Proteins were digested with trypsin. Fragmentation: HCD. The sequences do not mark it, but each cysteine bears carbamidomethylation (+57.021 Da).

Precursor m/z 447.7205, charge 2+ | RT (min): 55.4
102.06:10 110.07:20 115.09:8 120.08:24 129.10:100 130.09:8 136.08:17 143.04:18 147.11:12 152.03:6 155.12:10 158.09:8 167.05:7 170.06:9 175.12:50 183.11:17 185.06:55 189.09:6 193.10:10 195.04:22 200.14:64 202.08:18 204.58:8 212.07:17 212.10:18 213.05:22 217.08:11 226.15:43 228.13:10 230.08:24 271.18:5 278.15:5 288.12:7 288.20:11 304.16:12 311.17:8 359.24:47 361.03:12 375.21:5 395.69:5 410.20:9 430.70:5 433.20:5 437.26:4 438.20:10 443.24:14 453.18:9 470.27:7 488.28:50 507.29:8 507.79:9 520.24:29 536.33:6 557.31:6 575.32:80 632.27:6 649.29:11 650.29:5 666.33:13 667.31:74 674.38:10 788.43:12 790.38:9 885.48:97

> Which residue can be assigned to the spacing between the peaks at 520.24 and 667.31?
Spacing 147.07 -> phenylalanine (F), residue mass 147.07.

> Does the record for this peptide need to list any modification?
Negative.

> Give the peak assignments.
y1 +R (175.12); y2 +E (304.16); y4 +SE (520.24); y5 +F (667.31); b2 +NL (228.13); b3 +F (375.21); y1-NH3 (158.09); y5-H2O (649.29); a2 (200.14); imm E (102.06); imm F (120.08)

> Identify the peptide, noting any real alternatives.
NLFSEER
Match confidence: 0.99
Likely also present: DNPKPNVSEALR (3+, m/z 447.24): b2 (230.08); y2 (288.20); y3 (359.24); y4 (488.28); y5 (575.32); b6 (666.33); y6 (674.38); y7 (788.43); y8 (885.48)